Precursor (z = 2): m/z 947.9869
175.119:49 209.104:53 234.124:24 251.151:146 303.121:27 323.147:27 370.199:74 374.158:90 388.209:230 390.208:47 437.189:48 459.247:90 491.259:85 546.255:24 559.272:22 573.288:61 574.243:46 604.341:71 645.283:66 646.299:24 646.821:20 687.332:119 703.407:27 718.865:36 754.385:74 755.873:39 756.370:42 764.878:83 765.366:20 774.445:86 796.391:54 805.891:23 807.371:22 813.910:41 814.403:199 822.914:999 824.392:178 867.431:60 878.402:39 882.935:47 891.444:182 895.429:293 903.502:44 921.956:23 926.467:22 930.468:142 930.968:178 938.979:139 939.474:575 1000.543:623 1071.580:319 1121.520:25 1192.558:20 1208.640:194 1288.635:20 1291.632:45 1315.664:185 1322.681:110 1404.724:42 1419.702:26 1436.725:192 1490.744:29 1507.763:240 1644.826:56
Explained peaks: {"175.12": "y1", "209.10": "internal HA", "251.15": "b2", "323.15": "internal HAN", "370.20": "b3-H2O", "388.21": "b3", "390.21": "y4", "437.19": "internal HANN", "459.25": "b4", "491.26": "y5", "573.29": "b5", "604.34": "y6", "687.33": "b6", "703.41": "y7", "718.87": "y14 2+", "754.39": "y15 2+", "774.45": "y8", "796.39": "a7", "807.37": "b7-NH3", "813.91": "y16-H2O 2+", "814.40": "y16-NH3 2+", "822.91": "y16 2+", "824.39": "b7", "867.43": "a8", "878.40": "b8-NH3", "882.94": "y17-NH3 2+", "891.44": "y17 2+", "895.43": "b8", "938.98": "p-H2O 2+", "939.47": "p-NH3 2+", "1000.54": "y10", "1071.58": "y11", "1121.52": "b10", "1192.56": "b11", "1208.64": "y12", "1291.63": "b12", "1322.68": "y13", "1404.72": "b13", "1419.70": "y14-NH3", "1436.73": "y14", "1490.74": "y15-NH3", "1507.76": "y15", "1644.83": "y16"}
Match: LHHANNHAPEAVITGASR - very strong, 99%
Formula: C80H127N29O25 | Theoretical neutral mass: 1893.9558 Da | Error: +1.8 ppm | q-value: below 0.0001 | Protein: Tol-Pal system protein TolQ (tolQ, A0A6L9JEY7) | Taxon: Photorhabdus laumondii | Neutral mass: 1893.959 Da

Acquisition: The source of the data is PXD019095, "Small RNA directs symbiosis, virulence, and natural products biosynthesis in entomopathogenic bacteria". The sample was obtained from Photorhabdus laumondii. The digesting enzyme was trypsin. Instrument | Q Exactive.